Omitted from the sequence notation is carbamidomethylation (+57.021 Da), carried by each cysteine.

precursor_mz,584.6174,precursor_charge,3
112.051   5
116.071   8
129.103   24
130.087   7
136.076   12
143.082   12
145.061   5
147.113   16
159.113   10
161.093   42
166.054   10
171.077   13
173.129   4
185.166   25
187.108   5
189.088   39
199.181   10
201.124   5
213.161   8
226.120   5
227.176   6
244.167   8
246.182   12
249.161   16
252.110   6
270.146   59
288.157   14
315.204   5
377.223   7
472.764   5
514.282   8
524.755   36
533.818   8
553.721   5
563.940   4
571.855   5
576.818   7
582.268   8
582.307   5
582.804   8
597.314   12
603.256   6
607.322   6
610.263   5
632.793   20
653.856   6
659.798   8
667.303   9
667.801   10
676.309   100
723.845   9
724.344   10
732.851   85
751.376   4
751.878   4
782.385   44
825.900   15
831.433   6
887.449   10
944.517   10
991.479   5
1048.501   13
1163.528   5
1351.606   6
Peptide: TSVISTDGPNHEHMVK (very high, 99%)
PTMs: none; Monoisotopic mass: 1750.8308 Da; Precursor mass error: -0.3 ppm; Intensity explained: 75%; Backbone bonds with an ion: 12 of 15; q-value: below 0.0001; Neutral mass: 1750.830 Da
Peak identities: y12++ at 676.31, y13++ at 732.85, b3-H2O at 270.15, y14++ at 782.39, a2 at 161.09, b2 at 189.09, y9++ at 524.76, internal VI-CO at 185.17, y1-H2O at 129.10, y11++ at 632.79, y1 at 147.11, y15++ at 825.90, b3 at 288.16, y9 at 1048.50, b2-H2O at 171.08, y2 at 246.18, y13-NH3++ at 724.34, y12-NH3++ at 667.80, internal SV-CO at 159.11, y13-H2O++ at 723.85, y12-H2O++ at 667.30, y10++ at 582.27, internal VI at 213.16, y4 at 514.28, y3 at 377.22, y1-NH3 at 130.09, internal NH at 252.11, y12 at 1351.61, y8 at 991.48, internal IS at 201.12, internal SV at 187.11, y10 at 1163.53, internal IS-CO at 173.13

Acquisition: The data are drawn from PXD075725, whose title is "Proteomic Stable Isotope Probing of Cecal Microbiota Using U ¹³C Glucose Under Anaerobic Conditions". Enzyme used for proteolysis: trypsin. MS/MS on Orbitrap Fusion Lumos, fragmentation by HCD.